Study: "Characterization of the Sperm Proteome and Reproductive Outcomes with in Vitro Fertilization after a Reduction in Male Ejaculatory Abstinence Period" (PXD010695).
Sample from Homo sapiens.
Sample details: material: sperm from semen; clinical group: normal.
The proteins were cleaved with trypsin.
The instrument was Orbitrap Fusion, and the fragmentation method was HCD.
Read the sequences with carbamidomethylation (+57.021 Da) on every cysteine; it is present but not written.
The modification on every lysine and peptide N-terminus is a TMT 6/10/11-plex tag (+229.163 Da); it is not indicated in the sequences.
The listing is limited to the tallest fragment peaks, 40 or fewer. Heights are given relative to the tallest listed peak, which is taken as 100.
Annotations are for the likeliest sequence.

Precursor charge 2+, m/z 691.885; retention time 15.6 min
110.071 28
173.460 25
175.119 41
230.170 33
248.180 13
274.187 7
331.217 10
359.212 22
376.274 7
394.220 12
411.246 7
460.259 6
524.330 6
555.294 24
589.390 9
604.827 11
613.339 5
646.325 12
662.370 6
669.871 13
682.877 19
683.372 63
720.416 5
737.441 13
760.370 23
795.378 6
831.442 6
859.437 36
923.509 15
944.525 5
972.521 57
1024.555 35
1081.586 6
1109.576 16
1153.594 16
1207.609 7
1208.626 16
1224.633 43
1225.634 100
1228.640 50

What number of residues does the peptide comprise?
Its length is 10 residues.

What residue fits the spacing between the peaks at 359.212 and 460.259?
Here the gap is 101.047, a match for threonine (T) with its residue mass of 101.048.

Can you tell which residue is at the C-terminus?
R, that is, arginine.

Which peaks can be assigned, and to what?
110.071 is H immonium; 175.119 is y1+; 230.170 is tag ion; 274.187 is y2+; 331.217 is a1+; 359.212 is b1+; 394.220 is y3-NH3+; 411.246 is y3+; 460.259 is b2+; 524.330 is y4+; 555.294 is b8++; 604.827 is b9++; 646.325 is b4+; 682.877 is prec-H2O++; 683.372 is prec-NH3++; 720.416 is y6-NH3+; 737.441 is y6+; 760.370 is b5+; 831.442 is a6+; 859.437 is b6+; 923.509 is y8+; 944.525 is a7+; 972.521 is b7+; 1024.555 is y9+; 1081.586 is a8+; 1109.576 is b8+

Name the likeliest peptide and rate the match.
ETGENVLHVR
Confidence: 99%

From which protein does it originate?
Bifunctional UDP-N-acetylglucosamine 2-epimerase/N-acetylmannosamine kinase (GNE, Q9Y223), residues 326 to 335.